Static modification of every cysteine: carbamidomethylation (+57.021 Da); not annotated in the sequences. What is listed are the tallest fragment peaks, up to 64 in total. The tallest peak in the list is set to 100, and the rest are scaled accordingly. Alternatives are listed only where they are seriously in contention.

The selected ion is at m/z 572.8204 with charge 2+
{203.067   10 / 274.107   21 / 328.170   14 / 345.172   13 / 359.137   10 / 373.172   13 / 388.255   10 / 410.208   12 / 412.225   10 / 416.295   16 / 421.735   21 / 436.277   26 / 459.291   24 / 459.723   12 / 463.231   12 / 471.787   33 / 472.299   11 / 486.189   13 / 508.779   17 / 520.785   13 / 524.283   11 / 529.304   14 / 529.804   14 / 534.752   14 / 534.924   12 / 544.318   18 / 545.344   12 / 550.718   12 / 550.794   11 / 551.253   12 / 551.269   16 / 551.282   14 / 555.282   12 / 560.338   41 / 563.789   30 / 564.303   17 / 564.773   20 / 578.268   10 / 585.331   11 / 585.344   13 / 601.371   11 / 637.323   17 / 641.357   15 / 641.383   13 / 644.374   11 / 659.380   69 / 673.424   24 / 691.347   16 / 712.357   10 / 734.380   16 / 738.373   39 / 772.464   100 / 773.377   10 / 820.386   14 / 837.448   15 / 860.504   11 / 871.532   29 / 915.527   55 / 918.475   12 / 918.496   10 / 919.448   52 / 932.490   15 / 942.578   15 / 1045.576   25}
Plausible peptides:
* SN[+0.9840]AVINEIRK	0.99
Mods: deamidation on N2
Elemental formula: C48H85N15O17
Calculated monoisotopic mass: 1143.6248 Da
Precursor error: +1.3 ppm
Share of listed intensity explained: 34%
Bonds covered: 7 of 9
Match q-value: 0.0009
Protein: Nucleotide-binding universal stress protein, UspA family (BB050_04064, A0AAC9D816)
Position in protein: 222-231
Stretches of unproven order: I8-K10
Ions assigned: b(2) 203.067, b(3) 274.107, b(4) 373.172, y(3) 416.295, y(7)^2 436.277, y(8)^2 471.787, y(9)-NH3^2 520.785, y(9)^2 529.304, y(9)^2 iso1 529.804, y(4) 545.344, p-NH3^2 564.303, y(5)-H2O 641.383, y(5) 659.380, y(6) 772.464, y(7) 871.532, y(8) 942.578

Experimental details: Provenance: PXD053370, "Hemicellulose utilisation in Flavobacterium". Taxon: Flavobacterium sp. F52. Sample details: strain: DSM2064 (UW101); material: whole cells; medium: minimal A medium with xyloglucan. Enzyme used for proteolysis: trypsin. Note that the instrument was Orbitrap Fusion.